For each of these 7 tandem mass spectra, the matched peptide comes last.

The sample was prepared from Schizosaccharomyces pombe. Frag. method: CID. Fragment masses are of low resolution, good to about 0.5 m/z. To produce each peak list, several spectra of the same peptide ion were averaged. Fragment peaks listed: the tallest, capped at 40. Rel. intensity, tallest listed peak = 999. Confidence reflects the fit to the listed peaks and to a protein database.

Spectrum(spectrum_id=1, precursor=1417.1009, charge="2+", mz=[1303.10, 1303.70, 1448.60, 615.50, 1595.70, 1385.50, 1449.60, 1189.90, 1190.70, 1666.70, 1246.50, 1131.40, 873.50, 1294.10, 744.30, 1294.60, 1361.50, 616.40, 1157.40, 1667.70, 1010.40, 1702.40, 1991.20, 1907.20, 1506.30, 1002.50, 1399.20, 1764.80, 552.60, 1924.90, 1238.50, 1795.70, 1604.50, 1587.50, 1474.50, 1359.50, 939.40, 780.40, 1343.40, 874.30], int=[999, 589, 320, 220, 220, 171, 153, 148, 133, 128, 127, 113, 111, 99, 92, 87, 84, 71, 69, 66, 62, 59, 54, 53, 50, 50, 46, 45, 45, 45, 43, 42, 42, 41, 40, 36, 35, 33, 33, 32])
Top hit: VEPEPIDEEEAFSDDEEEEPEEIK
Confidence: 0.99
Mods: none | Formula: C120H177N25O54
Assigned peaks: y5 at 615.50, y5 M+1 at 616.40, y6 at 744.30, b7 at 780.40, y7 at 873.50, y8 at 1002.50, a9 at 1010.40, y9 at 1131.40, y20 2+ at 1189.90, b11 at 1238.50, y10 at 1246.50, y22-H2O 2+ at 1294.10, y22 2+ at 1303.10, y11-H2O at 1343.40, y11 at 1361.50, b12 at 1385.50, y12 at 1448.60, y12 M+1 at 1449.60, b14 at 1587.50, y13 at 1595.70, y14 at 1666.70, y14 M+1 at 1667.70, y15 at 1795.70, y16 at 1924.90

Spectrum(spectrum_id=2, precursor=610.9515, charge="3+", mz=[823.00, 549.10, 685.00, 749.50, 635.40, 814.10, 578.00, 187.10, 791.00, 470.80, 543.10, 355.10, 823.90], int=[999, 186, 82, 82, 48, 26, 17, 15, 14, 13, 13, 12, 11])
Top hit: SVFEVDTLHM[+15.9949]FTM[+15.9949]NK
Confidence: 0.90
Mods: oxidation on M10 and oxidation on M13 | Formula: C80H123N19O26S2
Assigned peaks: b2 at 187.10, y13 3+ at 549.10, y10 2+ at 635.40, y11 2+ at 685.00, y12 2+ at 749.50, y13-H2O 2+ at 814.10, y13 2+ at 823.00

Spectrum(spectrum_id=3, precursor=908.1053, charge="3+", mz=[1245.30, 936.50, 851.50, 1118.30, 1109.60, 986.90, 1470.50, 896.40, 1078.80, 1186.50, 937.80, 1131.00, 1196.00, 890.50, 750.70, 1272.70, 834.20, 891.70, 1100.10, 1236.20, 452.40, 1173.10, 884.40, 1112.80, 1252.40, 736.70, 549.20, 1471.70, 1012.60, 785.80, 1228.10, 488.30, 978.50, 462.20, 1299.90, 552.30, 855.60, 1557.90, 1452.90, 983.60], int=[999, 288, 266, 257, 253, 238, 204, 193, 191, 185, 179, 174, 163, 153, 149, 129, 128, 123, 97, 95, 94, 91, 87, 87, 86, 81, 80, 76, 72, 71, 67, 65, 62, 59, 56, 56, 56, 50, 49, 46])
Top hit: TEEGAPASSQSQVVVSSNLTSNSEVSK
Confidence: 0.90
Mods: none | Formula: C110H184N32O48
Assigned peaks: y4 at 462.20, b5 at 488.30, y5 at 549.20, y8 at 851.50, b19 2+ at 936.50, b20 2+ at 986.90, y10 or b22-H2O 2+ at 1078.80, y22 2+ at 1118.30, b23 2+ at 1131.00, b24 2+ at 1196.00, b25-H2O 2+ at 1236.20, b25 2+ at 1245.30, b13 at 1272.70, b15-H2O at 1452.90, b16 at 1557.90

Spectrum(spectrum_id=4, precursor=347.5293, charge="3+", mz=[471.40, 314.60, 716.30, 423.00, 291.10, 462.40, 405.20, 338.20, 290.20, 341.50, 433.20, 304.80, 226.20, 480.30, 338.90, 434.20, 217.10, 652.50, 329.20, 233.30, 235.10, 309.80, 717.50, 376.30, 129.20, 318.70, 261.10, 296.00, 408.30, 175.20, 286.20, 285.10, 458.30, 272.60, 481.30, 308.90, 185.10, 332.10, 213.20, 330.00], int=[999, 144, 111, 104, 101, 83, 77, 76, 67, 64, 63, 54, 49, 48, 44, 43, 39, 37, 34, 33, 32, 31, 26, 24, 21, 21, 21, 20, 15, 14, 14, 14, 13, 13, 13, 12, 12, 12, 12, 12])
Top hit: VPKPTIDDR
Confidence: 0.99
Mods: none | Formula: C45H77N13O15
Assigned peaks: y2 at 290.20, y8 3+ at 314.60, b6 2+ at 318.70, b7 2+ at 376.30, y3 at 405.20, y7 2+ at 423.00, y8-H2O 2+ at 462.40, y8 2+ at 471.40, y6 at 716.30

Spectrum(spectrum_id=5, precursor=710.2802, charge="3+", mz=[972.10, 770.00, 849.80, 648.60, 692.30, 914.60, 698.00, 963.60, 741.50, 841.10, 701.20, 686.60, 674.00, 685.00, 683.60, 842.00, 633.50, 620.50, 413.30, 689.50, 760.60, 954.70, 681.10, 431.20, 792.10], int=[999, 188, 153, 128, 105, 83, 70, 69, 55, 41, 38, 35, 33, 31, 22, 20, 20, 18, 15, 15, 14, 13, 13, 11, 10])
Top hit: SVDEC[+57.0215]GSENDYNHNFEGR
Confidence: 0.90
Mods: carbamidomethylation on C5 | Formula: C85H121N27O36S
Assigned peaks: b4 at 431.20, y16 3+ at 648.60, y11 2+ at 698.00, y13 2+ at 770.00, y14 2+ at 849.80, y15 2+ at 914.60, y16 2+ at 972.10

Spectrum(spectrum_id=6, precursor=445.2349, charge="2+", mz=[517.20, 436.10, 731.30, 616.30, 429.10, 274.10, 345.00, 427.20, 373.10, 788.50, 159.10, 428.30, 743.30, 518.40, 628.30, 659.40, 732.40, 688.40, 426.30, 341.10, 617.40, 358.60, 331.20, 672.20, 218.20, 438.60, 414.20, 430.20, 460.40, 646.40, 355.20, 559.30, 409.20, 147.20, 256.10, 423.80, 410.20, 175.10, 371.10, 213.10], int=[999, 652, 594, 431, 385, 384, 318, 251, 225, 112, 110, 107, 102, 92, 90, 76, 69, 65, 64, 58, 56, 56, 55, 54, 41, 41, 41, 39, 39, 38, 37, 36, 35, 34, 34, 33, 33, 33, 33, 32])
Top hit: TGDVGEIAK
Confidence: 0.99
Mods: none | Formula: C37H64N10O15
Assigned peaks: y1 at 147.20, b2 at 159.10, y2 at 218.20, b3-H2O at 256.10, b3 at 274.10, y3 at 331.20, b4-H2O at 355.20, b4 at 373.10, parent-H2O 2+ at 436.10, y5 at 517.20, b6 at 559.30, y6 at 616.30, y6 M+1 at 617.40, b7 at 672.20, y7 at 731.30, y7 M+1 at 732.40, b8 at 743.30, y8 at 788.50

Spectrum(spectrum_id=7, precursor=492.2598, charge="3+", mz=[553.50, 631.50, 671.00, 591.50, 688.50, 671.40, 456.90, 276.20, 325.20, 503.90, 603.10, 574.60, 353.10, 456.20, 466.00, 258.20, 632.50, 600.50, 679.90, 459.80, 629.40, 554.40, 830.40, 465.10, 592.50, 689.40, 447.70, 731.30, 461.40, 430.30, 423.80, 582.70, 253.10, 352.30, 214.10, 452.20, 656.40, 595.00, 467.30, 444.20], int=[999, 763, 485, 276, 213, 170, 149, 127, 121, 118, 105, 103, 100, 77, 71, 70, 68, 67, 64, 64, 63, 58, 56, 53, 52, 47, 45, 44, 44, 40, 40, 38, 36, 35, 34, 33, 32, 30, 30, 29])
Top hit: VNGVVFTNRPDEK
Confidence: 0.99
Mods: none | Formula: C64H103N19O21
Assigned peaks: b2 at 214.10, b3-H2O at 253.10, y2-H2O at 258.20, y2 at 276.20, b4-NH3 at 353.10, y7 2+ at 430.30, y8 2+ at 503.90, y9 2+ at 553.50, b11-H2O 2+ at 591.50, b11 2+ at 600.50, y10 2+ at 603.10, y11 2+ at 631.50, y12 2+ at 688.50